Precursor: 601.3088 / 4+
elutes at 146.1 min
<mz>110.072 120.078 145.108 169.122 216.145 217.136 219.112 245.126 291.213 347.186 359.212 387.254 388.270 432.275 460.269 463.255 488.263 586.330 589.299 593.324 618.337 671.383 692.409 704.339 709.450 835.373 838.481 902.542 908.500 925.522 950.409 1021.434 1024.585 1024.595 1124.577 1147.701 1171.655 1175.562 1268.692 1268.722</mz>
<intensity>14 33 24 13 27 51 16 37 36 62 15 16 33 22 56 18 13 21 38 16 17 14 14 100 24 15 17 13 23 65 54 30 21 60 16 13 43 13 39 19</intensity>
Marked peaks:
y4 709.450
y5 838.481
y6 925.522
y7 1024.595
y8 1171.655
y8 2+ 586.330
y9 1268.722
b1 216.145
b2 347.186
b3 460.269
b5 704.339
b6 835.373
b7 950.409
b8 1021.434
y4-NH3 692.409
y6-NH3 908.500
a3 432.275
internal PF 245.126
imm(F) 120.078
intact tag 145.108
Rank 1: (itraq4)-AMIEDMDALPFVSEVYK(itraq4)R (near certain)
Mods: an iTRAQ 4-plex tag on the N-terminus and an iTRAQ 4-plex tag on K17
Calculated mass: 2401.2265 Da
Error: -8.5 ppm
Share of listed intensity explained: 64%
Bond coverage: 13 of 17
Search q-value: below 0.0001
Precursor neutral mass: 2401.206 Da

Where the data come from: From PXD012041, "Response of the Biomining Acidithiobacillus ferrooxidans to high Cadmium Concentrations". The sample was sourced from Acidithiobacillus ferrooxidans ATCC 53993. Conditions of this sample: strain: ATCC 53993; material: cells; itraq mix: control (114), adapted to 100 mM CdSO4 (115), 60 min shock in 75 mM CdSO4 (116). The digesting enzyme was trypsin. These spectra were measured on TripleTOF 5600.